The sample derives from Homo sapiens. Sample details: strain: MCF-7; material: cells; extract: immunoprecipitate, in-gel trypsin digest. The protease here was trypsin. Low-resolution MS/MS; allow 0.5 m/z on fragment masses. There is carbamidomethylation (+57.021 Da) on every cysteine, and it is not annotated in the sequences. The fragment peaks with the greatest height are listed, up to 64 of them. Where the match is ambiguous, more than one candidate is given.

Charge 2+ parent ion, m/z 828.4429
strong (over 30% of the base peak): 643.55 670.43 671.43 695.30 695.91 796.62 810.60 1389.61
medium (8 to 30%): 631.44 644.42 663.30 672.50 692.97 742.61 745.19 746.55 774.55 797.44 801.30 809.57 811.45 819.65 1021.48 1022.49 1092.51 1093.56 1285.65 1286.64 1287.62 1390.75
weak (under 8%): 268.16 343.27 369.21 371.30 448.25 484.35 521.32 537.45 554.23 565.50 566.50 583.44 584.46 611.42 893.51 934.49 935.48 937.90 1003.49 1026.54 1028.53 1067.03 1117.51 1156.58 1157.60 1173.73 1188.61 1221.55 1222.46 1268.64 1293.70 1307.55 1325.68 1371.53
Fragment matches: 746.55 [y(7)], 893.51 [y(8)], 1117.51 [y(10)], 1188.61 [y(11)], 1285.65 [y(12)], 643.55 [y(12)²⁺], 692.97 [y(13)²⁺], 742.61 [y(14)²⁺], 371.30 [b(4)], 554.23 [y(5)-H2O], 1268.64 [y(12)-NH3], 521.32 [b(6)-H2O], 1293.70 [b(13)-H2O], 343.27 [a(4)], 819.65 [prec-H2O²⁺], 1286.64 [y(12) iso1]
Possible identities:
  TAVVPASHM[+15.9949]SSLNVVK (prob. 90%)
Modified residues: oxidation on M9; Monoisotopic mass: 1654.8712 Da; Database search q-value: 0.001; Source protein: DNA-binding protein RFX7 (RFX7, Q2KHR2); Taxon: Homo sapiens; Precursor neutral mass: 1654.871 Da; Stretches of unproven order: T1-A2, S7-H8, S10-K16